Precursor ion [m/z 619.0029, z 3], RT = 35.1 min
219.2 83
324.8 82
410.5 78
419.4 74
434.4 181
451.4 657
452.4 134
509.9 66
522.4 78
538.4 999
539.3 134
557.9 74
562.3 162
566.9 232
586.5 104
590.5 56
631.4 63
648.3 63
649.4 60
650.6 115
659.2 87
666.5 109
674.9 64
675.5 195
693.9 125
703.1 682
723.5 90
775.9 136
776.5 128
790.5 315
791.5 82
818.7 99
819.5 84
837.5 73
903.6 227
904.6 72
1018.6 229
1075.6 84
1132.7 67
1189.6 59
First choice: (itraq8)-EQLDLDGGGQSK(itraq8), probability 99%
Mods: an iTRAQ 8-plex tag on the N-terminus and an iTRAQ 8-plex tag on K12 | Mass error: -4.1 ppm | Intensity explained: 83% | Backbone bonds with an ion: 11 of 11 | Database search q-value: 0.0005 | Precursor neutral mass: 1853.987 Da | Order taken from the database: none
Annotated peaks:
* 410.5 = y6-H2O++
* 419.4 = y6++
* 434.4 = b1
* 451.4 = y1
* 452.4 = y1 isotope
* 509.9 = b6++
* 538.4 = y2 or b7++
* 557.9 = b8-H2O++
* 562.3 = b2
* 566.9 = b8++
* 586.5 = b9-H2O++
* 650.6 = b10-H2O++
* 659.2 = b10++
* 666.5 = y3
* 675.5 = b3
* 693.9 = b11-H2O++
* 703.1 = b11++
* 723.5 = y4
* 790.5 = b4
* 791.5 = b4 isotope
* 837.5 = y6
* 903.6 = b5
* 904.6 = b5 isotope
* 1018.6 = b6
* 1075.6 = b7
* 1132.7 = b8
* 1189.6 = b9

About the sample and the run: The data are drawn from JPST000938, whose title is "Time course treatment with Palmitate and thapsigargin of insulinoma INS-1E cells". The origin of the sample is Rattus rattus. Sample details: material: INS-1E insulinoma cells; strain: INS-1E. Proteolytic enzyme: trypsin. The mass spectrometer used was LTQ Orbitrap Velos, with CID as the fragmentation method. Low-resolution MS/MS; allow 0.5 m/z on fragment masses.